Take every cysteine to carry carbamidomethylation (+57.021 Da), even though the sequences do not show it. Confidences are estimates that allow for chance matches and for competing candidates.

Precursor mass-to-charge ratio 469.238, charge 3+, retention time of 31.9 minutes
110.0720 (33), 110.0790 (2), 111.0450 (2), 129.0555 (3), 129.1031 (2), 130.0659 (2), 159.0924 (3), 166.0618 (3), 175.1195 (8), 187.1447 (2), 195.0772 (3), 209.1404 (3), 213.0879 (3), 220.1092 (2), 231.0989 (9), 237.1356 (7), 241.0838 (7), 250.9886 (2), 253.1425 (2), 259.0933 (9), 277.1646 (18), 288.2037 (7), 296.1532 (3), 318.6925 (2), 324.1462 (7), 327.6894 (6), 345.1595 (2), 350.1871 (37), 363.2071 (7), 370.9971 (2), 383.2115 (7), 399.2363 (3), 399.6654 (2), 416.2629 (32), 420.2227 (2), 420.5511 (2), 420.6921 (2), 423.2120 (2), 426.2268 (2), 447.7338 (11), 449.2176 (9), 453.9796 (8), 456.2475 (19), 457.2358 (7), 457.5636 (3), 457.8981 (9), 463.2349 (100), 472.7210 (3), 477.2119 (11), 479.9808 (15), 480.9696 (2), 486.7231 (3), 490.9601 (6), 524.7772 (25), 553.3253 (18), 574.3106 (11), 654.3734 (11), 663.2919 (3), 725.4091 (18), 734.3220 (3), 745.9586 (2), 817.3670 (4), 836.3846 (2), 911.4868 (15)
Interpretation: EEVHWATHQLR
Conf.: confident, 99%
Next best: none found
Mods: none
Calculated monoisotopic mass: 1404.6898 Da
Explained intensity: 81%
Bond coverage: 10 of 10
Taxon: Homo sapiens
Order not fixed by the main ion series: none
Fragment assignments: y1 (175.12), y2 (288.20), y3 (416.26), y4 (553.33), y4++ (277.16), y5 (654.37), y5++ (327.69), y6 (725.41), y6++ (363.21), y7 (911.49), y7++ (456.25), y8++ (524.78), y8+++ (350.19), y9++ (574.31), y9+++ (383.21), y10+++ (426.23), b2 (259.09), y3-NH3 (399.24), y7-NH3++ (447.73), b2-H2O (241.08), b4-H2O (477.21), b5-H2O (663.29), b6-H2O (734.32), b8-H2O++ (486.72), a2 (231.10), prec-H2O+++ (463.23), int. VH-CO (209.14), int. VH (237.14), int. HW-CO (296.15), int. HW (324.15), int. VHW (423.21), immonium H (110.07), immonium W (159.09)

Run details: The biological source of the sample is Homo sapiens. Proteins were cut into peptides with trypsin. MS/MS fragmentation: HCD.